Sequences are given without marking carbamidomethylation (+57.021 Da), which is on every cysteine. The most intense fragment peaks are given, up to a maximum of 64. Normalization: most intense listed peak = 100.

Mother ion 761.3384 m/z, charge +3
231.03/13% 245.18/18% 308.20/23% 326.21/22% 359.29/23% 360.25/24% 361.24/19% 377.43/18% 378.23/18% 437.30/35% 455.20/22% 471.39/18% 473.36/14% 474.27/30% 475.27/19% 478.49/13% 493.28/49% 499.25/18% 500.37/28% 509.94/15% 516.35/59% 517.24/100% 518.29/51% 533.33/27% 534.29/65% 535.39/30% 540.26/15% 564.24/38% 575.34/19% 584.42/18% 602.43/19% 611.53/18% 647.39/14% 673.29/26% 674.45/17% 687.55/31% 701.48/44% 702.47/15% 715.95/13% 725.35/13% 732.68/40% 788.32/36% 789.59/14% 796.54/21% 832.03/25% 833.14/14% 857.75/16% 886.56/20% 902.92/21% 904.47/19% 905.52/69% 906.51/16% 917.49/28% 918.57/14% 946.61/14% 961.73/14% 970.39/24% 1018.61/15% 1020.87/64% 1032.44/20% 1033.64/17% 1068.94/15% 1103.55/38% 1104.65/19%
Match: not identified

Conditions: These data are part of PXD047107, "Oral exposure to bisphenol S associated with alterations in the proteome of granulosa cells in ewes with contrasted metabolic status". Derived from Ovis aries. Protease: trypsin. For these measurements the instrument was LTQ Orbitrap Velos. Fragment m/z values are accurate only to about 0.5.